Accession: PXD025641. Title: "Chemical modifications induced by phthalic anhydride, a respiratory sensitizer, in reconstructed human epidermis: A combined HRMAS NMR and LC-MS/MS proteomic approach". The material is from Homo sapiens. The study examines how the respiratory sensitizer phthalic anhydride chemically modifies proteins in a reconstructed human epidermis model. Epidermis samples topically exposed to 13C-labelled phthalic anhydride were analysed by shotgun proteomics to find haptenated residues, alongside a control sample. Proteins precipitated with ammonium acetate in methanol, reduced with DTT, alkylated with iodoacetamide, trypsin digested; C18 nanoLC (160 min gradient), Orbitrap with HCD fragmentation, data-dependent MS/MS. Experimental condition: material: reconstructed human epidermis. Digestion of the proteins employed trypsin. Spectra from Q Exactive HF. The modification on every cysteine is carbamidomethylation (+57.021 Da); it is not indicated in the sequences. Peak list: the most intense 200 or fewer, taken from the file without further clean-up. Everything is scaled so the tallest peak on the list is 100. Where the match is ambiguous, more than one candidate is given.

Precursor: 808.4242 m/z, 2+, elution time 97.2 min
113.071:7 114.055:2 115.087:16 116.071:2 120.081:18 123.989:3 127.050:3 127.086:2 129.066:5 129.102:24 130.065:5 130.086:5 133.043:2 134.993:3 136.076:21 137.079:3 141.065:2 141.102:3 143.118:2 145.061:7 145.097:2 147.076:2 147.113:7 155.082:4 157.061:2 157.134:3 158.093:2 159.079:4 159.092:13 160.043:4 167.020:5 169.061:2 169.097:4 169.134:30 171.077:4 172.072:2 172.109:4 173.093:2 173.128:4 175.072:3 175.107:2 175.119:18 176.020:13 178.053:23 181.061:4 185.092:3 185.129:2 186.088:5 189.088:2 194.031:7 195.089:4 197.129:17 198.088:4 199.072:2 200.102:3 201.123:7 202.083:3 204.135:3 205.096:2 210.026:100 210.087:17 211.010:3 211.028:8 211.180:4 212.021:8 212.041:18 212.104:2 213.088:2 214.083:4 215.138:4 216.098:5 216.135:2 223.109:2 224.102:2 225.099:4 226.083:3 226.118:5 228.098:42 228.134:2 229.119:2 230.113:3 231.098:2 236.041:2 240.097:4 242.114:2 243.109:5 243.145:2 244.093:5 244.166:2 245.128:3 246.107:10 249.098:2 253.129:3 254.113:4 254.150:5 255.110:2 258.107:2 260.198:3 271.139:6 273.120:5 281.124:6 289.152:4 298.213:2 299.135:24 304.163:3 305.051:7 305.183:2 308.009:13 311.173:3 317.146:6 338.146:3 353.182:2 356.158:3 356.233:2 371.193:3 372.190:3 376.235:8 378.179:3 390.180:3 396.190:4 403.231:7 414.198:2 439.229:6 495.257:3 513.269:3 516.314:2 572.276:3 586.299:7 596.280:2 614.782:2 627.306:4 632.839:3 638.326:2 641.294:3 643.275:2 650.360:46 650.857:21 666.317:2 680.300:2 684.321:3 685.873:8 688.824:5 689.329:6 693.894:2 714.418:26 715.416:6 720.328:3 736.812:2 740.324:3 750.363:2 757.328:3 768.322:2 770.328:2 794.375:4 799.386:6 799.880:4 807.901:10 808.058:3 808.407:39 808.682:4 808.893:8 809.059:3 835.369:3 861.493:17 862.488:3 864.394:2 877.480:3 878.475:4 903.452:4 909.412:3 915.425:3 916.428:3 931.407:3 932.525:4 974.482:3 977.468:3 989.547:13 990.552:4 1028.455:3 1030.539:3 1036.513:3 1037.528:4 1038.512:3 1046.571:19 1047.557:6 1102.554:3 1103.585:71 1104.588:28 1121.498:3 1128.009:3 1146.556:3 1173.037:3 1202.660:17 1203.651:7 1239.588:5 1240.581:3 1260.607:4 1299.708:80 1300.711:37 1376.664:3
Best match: GSTAPVGGGAFPTIVER, probability 99%
Modified residues: none
Calculated monoisotopic mass: 1614.8366 Da
Backbone bonds with an ion: 14 of 16
From protein: Protein disulfide-isomerase A6 (PDIA6, Q15084)
Protein positions: 393-409
Organism: Homo sapiens
Residues the ladder does not order: G1-S2, P12-T13
Peak labels: 120.081 imm. F; 127.050 b2-H2O; 129.066 internal GA; 141.102 internal AP-CO; 145.061 b2; 145.097 internal TA-CO; 155.082 internal TA-H2O; 158.093 y1-NH3; 169.097 internal AP; 169.134 internal PV-CO; 171.077 internal ST-H2O; 172.072 internal GGG; 173.093 internal TA; 175.119 y1; 186.088 internal GGA; 189.088 internal ST; 197.129 internal PV; 201.123 internal VE-CO; 215.138 internal TI; 228.098 b3-H2O; 229.119 internal VE; 243.109 internal GGGA; 245.128 internal FP; 246.107 b3; 254.150 internal PVG; 271.139 internal VGGG; 289.152 a4; 299.135 b4-H2O; 304.163 y2; 311.173 internal PVGG; 317.146 b4; 396.190 b5-H2O; 403.231 y3; 414.198 b5; 439.229 internal PVGGGA; 495.257 b6-H2O; 513.269 b6; 516.314 y4; 627.306 b8; 650.360 y13^2; 650.857 y13^2 M+1; 666.317 b9-H2O; 684.321 b9; 685.873 y14^2; 714.418 y6; 715.416 y6 M+1; 861.493 y7; 932.525 y8; 989.547 y9; 990.552 y9 M+1; 1046.571 y10; 1103.585 y11; 1104.588 y11 M+1; 1202.660 y12; 1299.708 y13; 1300.711 y13 M+1